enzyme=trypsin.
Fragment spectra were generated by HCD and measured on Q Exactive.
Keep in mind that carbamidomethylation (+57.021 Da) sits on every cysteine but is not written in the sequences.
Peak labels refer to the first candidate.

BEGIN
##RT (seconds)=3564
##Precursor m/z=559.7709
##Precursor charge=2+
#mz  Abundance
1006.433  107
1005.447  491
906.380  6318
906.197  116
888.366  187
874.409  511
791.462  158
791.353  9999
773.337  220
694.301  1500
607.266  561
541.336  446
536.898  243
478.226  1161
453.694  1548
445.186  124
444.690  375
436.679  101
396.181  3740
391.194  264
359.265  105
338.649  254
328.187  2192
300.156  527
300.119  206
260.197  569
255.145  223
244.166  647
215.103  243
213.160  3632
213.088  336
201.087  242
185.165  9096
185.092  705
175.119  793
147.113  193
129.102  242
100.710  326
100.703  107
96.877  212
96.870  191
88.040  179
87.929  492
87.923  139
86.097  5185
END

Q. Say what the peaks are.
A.
175.119 → y1
391.194 → y3
478.226 → y4
607.266 → y5
694.301 → y6
791.353 → y7
396.181 → y7++
906.380 → y8
453.694 → y8++
1005.447 → y9
213.160 → b2
328.187 → b3
338.649 → y6-H2O++
773.337 → y7-H2O
888.366 → y8-H2O
444.690 → y8-H2O++
185.165 → a2
185.092 → int(PS)
213.088 → int(DP)
215.103 → int(VD)
300.119 → int(DPS)
86.097 → Imm-L/I
88.040 → Imm-D

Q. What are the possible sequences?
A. LVDPSESSER
Confidence in the match: 99%

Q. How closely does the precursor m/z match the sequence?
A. The theoretical value, m/z 559.7698, yields a relative error of +1.9 ppm.

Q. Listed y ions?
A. y1, y3, y4, y5, y6, y7, y8 and y9.

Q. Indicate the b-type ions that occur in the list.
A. b2 and b3.